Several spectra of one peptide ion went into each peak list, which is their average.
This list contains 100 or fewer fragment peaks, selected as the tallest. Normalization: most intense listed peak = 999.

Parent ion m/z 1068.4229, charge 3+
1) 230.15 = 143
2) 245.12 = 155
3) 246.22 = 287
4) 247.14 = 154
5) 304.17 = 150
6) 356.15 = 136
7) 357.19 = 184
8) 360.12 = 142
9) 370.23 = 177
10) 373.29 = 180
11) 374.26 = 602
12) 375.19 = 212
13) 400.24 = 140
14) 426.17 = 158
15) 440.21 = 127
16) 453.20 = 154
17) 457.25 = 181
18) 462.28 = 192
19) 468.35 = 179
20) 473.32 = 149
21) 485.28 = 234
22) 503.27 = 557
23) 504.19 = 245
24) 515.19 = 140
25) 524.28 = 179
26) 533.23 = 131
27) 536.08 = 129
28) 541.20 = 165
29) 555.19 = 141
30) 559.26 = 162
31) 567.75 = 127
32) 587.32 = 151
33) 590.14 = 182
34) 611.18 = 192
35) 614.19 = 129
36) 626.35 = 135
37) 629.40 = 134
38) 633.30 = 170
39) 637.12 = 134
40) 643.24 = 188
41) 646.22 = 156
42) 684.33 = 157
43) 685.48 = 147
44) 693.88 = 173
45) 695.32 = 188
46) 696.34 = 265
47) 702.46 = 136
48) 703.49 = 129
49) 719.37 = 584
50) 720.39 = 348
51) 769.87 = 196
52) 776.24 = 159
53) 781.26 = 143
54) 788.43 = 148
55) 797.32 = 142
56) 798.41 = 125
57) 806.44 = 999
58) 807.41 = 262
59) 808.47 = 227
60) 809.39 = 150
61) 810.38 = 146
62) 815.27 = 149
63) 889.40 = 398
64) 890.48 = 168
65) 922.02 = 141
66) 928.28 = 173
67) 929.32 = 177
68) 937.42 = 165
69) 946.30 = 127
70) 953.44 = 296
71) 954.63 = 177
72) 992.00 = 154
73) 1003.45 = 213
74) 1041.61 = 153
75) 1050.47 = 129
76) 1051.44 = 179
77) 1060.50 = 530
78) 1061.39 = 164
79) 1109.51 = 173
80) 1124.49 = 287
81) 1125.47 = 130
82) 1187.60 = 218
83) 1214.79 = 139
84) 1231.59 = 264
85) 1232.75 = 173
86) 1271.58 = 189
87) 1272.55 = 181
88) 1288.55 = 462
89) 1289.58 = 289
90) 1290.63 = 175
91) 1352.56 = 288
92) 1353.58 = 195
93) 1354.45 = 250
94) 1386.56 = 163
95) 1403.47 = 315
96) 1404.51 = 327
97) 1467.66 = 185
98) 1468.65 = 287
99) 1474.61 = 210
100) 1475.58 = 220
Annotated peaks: 246.22 y_2 +AR, 374.26 y_3 +Q, 503.27 y_4 +E, 719.37 y_6 +SE, 806.44 y_7 +S, 953.44 y_8 +M[+15.9949], 1124.49 y_10 +GN, 1352.56 y_13 +GGN, 1467.66 y_14 +N[+0.9840], 769.87 y_15(2+) +A, 559.26 b_6, 646.22 b_7 +S, 357.19 y_3-NH3, 788.43 y_7-H2O, 1050.47 y_9-NH3, 541.20 b_6-H2O, 815.27 b_9-NH3, 245.12 a_3, 485.28 y_4-H2O or b_5-NH3, 375.19 y_3+i, 504.19 y_4+i, 720.39 y_6+i, 807.41 y_7+i, 954.63 y_8+i, 1125.47 y_10+i, 1353.58 y_13+i
Hits: {"NASNDGSEGMLGAGTGMDAN[+0.9840]GGNGNM[+15.9949]SSEEQAR": 0.40, "NASNDGSEGMLGAGTGMDANGGN[+0.9840]GNM[+15.9949]SSEEQAR": 0.40, "NASNDGSEGMLGAGTGMDANGGNGN[+0.9840]M[+15.9949]SSEEQAR": 0.05}
Source protein: Peptidoglycan-associated lipoprotein (pal, P0A912)
Position in protein: 27-59
Taxon: Escherichia coli

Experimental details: Source species: Escherichia coli. Tandem mass spectra were obtained by HCD. Fragment tolerance: 0.5 m/z.